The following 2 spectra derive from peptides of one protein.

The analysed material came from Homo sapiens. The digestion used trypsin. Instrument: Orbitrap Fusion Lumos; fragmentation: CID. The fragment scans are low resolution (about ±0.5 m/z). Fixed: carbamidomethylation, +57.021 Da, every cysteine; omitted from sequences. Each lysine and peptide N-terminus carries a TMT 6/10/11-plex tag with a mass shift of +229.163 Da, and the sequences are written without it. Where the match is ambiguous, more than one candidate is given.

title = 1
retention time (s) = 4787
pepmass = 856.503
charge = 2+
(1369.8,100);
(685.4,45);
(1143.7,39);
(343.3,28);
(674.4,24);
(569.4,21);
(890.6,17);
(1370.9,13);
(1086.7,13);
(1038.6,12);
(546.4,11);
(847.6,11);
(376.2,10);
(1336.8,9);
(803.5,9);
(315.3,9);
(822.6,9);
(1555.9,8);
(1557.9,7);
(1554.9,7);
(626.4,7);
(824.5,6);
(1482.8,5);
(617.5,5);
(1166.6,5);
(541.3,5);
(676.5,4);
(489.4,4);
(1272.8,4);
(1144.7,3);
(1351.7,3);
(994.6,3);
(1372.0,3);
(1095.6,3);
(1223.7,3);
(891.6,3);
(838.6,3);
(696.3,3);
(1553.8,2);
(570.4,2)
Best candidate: LPEGPVSEGAGLK
Match confidence: confident
Ions assigned: y12 (1369.8), y12++ (685.4), y10 (1143.7), b1 (343.3), y5 (674.4), b3 (569.4), y7 (890.6), y12 13C (1370.9), y9 (1086.7), b8 (1038.6), y3 (546.4), precursor-H2O++ (847.6), y1 (376.2), b12 (1336.8), y6 (803.5), a1 (315.3), b6 (822.6), b4 (626.4), y4 (617.5), b10 (1166.6), a3 (541.3), y12-H2O++ (676.5), y2 (489.4), y11 (1272.8), y10 13C (1144.7), y12-H2O (1351.7), b9 (1095.6), b11 (1223.7), b3 13C (570.4)

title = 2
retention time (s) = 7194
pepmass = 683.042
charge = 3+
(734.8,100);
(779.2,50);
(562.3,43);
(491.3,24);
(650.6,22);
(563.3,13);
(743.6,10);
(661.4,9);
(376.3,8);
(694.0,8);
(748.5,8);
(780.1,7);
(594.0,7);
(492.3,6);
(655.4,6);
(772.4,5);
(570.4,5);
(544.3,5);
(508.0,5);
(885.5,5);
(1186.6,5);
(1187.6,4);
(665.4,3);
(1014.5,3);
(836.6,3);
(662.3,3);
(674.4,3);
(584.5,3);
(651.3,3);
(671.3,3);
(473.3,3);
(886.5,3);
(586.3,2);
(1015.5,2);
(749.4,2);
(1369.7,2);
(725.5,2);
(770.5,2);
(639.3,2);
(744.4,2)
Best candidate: LDGAWLEGDLSVADK
Match confidence: confident
Ions assigned: b12-H2O++ (734.8), b13++ (779.2), y3 (562.3), y2 (491.3), b10++ (650.6), y3 13C (563.3), b12++ (743.6), y4 (661.4), y1 (376.3), b11++ (694.0), y5 (748.5), b9++ (594.0), y2 13C (492.3), b5 (772.4), y3-H2O (544.3), b7++ (508.0), b6 (885.5), b9 (1186.6), b9 13C (1187.6), b7 (1014.5), b14++ (836.6), y4 13C (662.3), y2-H2O (473.3), b6 13C (886.5), b4 (586.3), y5 13C (749.4)

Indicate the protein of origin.
Protein AHNAK2 (AHNAK2, Q8IVF2).